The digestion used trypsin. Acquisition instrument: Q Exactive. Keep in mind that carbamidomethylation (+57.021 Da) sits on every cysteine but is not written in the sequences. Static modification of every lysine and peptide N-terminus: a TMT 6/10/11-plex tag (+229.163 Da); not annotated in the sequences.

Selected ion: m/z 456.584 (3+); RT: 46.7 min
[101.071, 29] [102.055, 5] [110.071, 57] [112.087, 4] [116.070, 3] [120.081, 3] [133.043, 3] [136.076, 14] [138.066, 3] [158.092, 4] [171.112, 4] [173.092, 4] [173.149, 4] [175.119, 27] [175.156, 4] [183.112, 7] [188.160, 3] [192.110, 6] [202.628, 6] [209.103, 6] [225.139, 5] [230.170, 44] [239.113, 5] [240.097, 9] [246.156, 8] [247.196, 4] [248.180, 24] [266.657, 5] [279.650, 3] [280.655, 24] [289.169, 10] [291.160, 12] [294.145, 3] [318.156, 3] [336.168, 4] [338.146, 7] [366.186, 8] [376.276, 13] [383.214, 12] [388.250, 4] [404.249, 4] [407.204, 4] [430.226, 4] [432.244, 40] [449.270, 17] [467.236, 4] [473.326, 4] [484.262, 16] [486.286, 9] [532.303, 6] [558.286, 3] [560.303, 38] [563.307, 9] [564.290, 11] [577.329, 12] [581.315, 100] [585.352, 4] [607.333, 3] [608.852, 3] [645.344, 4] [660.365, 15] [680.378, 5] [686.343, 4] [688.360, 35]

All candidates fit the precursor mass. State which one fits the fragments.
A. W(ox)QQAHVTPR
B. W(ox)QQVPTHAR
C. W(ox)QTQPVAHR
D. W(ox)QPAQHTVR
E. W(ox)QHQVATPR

B, i.e. W(ox)QQVPTHAR. b and y ion matches: 5 for A, 11 for B, 5 for C, 3 for D and 3 for E.

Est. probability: 0.90
Fragment ions: 101.071 = imm Q; 110.071 = imm H; 112.087 = imm R-NH3; 158.092 = y1-NH3; 175.119 = y1; 192.110 = y3²⁺; 209.103 = int. HA; 230.170 = cleaved tag; 239.113 = int. TH; 246.156 = y2; 291.160 = y5²⁺; 318.156 = int. PTH-H2O; 336.168 = int. PTH; 366.186 = y3-NH3; 383.214 = y3; 404.249 = a1; 407.204 = int. PTHA; 432.244 = b1; 467.236 = y4-NH3; 484.262 = y4; 532.303 = a2; 560.303 = b2; 563.307 = y5-H2O; 564.290 = y5-NH3; 581.315 = y5; 660.365 = a3; 680.378 = y6; 688.360 = b3